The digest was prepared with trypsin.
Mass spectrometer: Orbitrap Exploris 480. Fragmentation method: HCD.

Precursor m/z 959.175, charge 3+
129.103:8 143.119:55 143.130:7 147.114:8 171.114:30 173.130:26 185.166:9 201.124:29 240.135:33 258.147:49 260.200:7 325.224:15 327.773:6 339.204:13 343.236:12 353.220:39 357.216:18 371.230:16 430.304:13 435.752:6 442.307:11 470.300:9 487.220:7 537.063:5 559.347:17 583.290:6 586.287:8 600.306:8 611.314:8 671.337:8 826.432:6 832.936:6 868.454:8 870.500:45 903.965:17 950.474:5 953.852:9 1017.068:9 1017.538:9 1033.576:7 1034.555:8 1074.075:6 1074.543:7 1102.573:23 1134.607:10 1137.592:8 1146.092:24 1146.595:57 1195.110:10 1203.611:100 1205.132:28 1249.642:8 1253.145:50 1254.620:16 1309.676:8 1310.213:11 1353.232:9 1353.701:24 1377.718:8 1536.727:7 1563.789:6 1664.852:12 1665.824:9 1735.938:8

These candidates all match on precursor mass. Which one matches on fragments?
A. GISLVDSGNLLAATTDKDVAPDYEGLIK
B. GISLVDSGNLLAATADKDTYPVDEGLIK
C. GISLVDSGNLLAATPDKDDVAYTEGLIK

Answer: B

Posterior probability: 0.99
Marked peaks: 129.10 -> y1-H2O, 143.12 -> a2, 147.11 -> y1, 171.11 -> b2, 173.13 -> internal IS-CO, 201.12 -> internal IS, 240.14 -> b3-H2O, 258.15 -> b3, 260.20 -> y2, 343.24 -> a4, 353.22 -> b4-H2O, 357.22 -> internal LAAT, 371.23 -> b4, 430.30 -> y4, 435.75 -> y8++, 442.31 -> a5, 470.30 -> b5, 559.35 -> y5, 832.94 -> y15++, 868.45 -> y16++, 870.50 -> y8, 903.97 -> y17++, 1017.07 -> y19++, 1033.58 -> y9, 1074.08 -> y20++, 1102.57 -> y21++, 1134.61 -> y10, 1137.59 -> y22-NH3++, 1146.09 -> y22++, 1146.60 -> y22++ isotope, 1195.11 -> y23-NH3++, 1203.61 -> y23++, 1249.64 -> y11, 1253.15 -> y24++, 1309.68 -> y25++, 1377.72 -> y12, 1563.79 -> y14, 1664.85 -> y15